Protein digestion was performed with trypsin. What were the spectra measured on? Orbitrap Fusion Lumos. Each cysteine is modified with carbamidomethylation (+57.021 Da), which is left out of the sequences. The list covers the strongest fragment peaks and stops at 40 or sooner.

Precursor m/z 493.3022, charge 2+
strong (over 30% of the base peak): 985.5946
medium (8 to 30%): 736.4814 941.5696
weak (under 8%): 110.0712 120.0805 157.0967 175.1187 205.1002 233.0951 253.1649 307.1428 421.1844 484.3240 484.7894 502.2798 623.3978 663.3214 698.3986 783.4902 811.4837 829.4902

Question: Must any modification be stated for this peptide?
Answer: Modifications to report: none.

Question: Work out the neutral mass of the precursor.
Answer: 984.590 Da, found by subtracting 1.00728 from the m/z and multiplying the difference by 2.

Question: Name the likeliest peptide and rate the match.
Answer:
1) TMLRPVLR (confidence 99%)

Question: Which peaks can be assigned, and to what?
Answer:
y1: 175.1187
a2: 205.1002
b2: 233.0951
y4: 484.3240
precursor-NH3++: 484.7894
b4: 502.2798
y5-NH3: 623.3978
b6: 698.3986
y6-NH3: 736.4814
a7: 783.4902
b7: 811.4837
precursor: 985.5946

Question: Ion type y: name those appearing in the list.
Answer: y1 and y4.